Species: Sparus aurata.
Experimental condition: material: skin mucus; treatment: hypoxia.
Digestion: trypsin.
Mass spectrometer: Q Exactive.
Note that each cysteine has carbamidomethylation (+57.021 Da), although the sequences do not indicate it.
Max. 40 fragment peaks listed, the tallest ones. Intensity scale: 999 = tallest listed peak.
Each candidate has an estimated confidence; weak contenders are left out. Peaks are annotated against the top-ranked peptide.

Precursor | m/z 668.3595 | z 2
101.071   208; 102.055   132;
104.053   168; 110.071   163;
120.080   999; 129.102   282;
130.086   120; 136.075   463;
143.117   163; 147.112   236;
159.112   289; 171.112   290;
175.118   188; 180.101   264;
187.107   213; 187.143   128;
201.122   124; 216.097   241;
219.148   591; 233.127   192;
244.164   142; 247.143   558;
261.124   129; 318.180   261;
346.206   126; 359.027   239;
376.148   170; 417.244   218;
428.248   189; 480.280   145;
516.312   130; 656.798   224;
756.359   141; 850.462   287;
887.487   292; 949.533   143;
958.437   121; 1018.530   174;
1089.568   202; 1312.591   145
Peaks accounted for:
101.071: Imm-Q
104.053: Imm-M
120.080: Imm-F
129.102: y1-18
130.086: y1-17
143.117: int VA-28
147.112: y1
171.112: int VA
201.122: int SL
219.148: a2
247.143: b2
318.180: b3
346.206: y3
417.244: y4
516.312: y5
887.487: y9
1018.530: y10
1089.568: y11
Candidate peptides:
1. VFAMGNSLVAAQK - near certain, 99%
Modified residues: none; Error: +2.1 ppm; Explained intensity: 54%; Bonds covered: 7 of 12; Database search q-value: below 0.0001; Organism: Sparus aurata; Neutral mass: 1334.704 Da; Residues the ladder does not order: V1-F2, G5-L8, A11-Q12